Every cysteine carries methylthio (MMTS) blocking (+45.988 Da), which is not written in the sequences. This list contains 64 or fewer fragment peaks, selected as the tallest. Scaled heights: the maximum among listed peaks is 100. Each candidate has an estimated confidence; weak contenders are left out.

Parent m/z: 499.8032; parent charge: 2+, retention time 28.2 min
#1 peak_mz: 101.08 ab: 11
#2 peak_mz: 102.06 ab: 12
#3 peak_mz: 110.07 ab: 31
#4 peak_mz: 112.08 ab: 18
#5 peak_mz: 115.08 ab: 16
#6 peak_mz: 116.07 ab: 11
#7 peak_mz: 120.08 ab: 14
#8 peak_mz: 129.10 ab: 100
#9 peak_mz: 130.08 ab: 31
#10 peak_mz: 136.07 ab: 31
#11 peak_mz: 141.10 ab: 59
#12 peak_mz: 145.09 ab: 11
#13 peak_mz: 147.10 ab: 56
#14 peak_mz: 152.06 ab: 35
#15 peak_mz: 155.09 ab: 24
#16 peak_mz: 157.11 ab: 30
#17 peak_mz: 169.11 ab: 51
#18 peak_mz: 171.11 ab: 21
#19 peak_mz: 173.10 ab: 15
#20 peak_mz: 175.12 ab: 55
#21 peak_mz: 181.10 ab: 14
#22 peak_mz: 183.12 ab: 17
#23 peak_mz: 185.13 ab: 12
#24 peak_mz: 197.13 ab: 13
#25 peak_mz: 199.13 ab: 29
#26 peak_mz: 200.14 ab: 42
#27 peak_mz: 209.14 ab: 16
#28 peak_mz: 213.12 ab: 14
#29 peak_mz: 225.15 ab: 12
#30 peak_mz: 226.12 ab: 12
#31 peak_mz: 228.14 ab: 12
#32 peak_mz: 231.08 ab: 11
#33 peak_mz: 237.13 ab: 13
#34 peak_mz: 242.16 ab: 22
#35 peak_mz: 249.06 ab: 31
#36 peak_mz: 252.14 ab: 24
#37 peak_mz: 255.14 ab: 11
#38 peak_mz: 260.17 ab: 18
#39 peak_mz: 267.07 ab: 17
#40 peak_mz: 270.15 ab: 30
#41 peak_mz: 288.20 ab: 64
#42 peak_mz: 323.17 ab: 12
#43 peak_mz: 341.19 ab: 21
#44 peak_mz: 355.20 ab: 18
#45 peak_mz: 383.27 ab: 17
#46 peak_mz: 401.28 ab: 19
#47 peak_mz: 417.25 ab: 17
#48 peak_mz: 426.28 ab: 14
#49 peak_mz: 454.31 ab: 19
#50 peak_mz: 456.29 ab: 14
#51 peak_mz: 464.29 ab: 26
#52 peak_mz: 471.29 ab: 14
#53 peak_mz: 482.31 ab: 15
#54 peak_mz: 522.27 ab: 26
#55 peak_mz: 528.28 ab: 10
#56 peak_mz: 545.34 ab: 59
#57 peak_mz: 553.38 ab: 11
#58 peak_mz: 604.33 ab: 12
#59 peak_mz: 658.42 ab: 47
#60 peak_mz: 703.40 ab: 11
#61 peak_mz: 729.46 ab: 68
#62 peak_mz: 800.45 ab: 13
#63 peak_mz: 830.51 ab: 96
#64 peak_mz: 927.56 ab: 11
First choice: APTAIKEIR
Confidence: 0.99
Mods: none; Elemental formula: C44H79N13O13; Monoisotopic mass: 997.5920 Da; Precursor error: -0.2 ppm; Matched intensity: 37%; Backbone bonds with an ion: 8 of 8; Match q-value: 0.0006; Observed mass: 997.592 Da; Order not fixed by the main ion series: none
Marked peaks: 175.12 y1, 288.20 y2, 417.25 y3, 545.34 y4, 658.42 y5, 729.46 y6, 830.51 y7, 927.56 y8, 464.29 y8^2, 270.15 b3, 157.11 y1-18, 252.14 b3-18, 323.17 b4-18, 141.10 a2

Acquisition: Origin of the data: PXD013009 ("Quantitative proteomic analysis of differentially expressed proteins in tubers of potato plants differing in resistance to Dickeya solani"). Sampled organism(s): Solanum tuberosum. Recorded for this sample: material: tuber tissue. Enzyme used for proteolysis: trypsin. The experiment used Q Exactive as its mass spectrometer.